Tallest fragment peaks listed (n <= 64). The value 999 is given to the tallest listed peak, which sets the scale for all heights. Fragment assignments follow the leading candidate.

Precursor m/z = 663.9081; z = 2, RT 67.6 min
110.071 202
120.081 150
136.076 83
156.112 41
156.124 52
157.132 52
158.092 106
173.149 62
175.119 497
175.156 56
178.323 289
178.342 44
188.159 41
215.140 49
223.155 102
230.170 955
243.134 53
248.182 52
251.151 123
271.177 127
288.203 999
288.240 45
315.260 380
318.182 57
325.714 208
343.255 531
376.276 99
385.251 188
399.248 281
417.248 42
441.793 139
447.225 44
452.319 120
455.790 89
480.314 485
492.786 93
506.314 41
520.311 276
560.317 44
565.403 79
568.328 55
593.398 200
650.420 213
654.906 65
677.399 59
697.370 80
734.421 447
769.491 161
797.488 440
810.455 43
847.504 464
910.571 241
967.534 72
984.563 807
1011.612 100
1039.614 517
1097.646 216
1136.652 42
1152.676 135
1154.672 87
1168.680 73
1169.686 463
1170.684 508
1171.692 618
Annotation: y1 175.119, y2 288.203, y3 417.248, y5 677.399, y6 734.421, y7 847.504, y8 984.563, y8^2+ 492.786, b1 343.255, b2 480.314, b3 593.398, b4 650.420, b4^2+ 325.714, b5 797.488, b5^2+ 399.248, b6 910.571, b6^2+ 455.790, b7 1039.614, b7^2+ 520.311, y1-NH3 158.092, y2-NH3 271.177, y8-NH3 967.534, a1 315.260, a2 452.319, a3 565.403, a5 769.491, prec-H2O^2+ 654.906, internal IE-CO 215.140, internal HL-CO 223.155, internal IE 243.134, internal HL 251.151, internal LGF 318.182, internal GFIE 447.225, imm(H) 110.071, imm(F) 120.081, whole tag 230.170
Interpretation: (+229.16)-LHLGFIEIR (confidence 0.99)
Modifications: a TMT 6/10/11-plex tag on the N-terminus | Formula: C60[13C]4H104N15[15N]O14 | Calculated mass: 1325.8022 Da | Precursor mass error: -0.5 ppm | Share of listed intensity explained: 72% | Bonds covered: 8 of 8 | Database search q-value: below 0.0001 | Source protein: Putative RNA-binding protein Luc7-like 2 (LUC7L2, Q9Y383) | Location: 214-222 | Organism: Homo sapiens | Neutral mass: 1325.802 Da

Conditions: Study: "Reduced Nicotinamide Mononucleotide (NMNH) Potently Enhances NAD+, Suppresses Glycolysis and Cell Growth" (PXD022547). The sample comes from Homo sapiens. Proteins extracted in 8 M urea, reduced, alkylated, trypsin digested 14 h, TMT sixplex labelled, pooled, desalted, HPLC fractionated; nano-LC-MS/MS on Orbitrap Fusion Lumos in data-dependent acquisition. Experimental condition: material: cultured cells. Digest: trypsin. Fragmentation: HCD; instrument: Orbitrap Fusion Lumos.